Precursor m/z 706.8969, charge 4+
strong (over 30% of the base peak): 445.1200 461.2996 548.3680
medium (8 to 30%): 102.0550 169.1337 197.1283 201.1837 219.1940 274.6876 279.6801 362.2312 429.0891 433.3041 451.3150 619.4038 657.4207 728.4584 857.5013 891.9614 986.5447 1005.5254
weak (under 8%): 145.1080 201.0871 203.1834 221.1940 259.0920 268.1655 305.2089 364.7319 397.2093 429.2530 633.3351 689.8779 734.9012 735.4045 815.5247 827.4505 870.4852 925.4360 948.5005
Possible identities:
* (itraq8)-GVPVAEEVSALFAGELNPVAPK(itraq8) plus a sodium ion in place of a proton (+21.982 Da), site not determined [very likely]
Source protein: AP-3 complex subunit delta-1 (Ap3d1, F7F0K5)
Location: 589-610
Measured neutral mass: 2823.558 Da
Peak identities: imm E = 102.0550; internal VP-CO = 169.1337; internal VP = 197.1283; internal AE = 201.0871; internal EE = 259.0920; internal PVA = 268.1655; y2²⁺ = 274.6876; intact tag = 305.2089; b1 = 362.2312; internal PVAE = 397.2093; a2 = 433.3041; y1 = 451.3150; b2 = 461.2996; y2 = 548.3680; y3 = 619.4038; b4 = 657.4207; b5 = 728.4584; y11²⁺ = 734.9012; y11²⁺ iso1 = 735.4045; y5 = 815.5247; b6 = 857.5013; y14²⁺ = 870.4852; b7 = 986.5447

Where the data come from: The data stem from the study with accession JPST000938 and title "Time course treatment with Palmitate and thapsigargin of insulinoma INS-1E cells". The sample was sourced from Rattus rattus. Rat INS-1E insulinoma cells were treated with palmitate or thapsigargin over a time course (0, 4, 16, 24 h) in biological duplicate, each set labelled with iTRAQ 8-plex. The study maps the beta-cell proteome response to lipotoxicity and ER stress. Sample conditions: material: INS-1E insulinoma cells; strain: INS-1E. The protease used was trypsin. Instrument = LTQ Orbitrap Velos; fragmentation = HCD.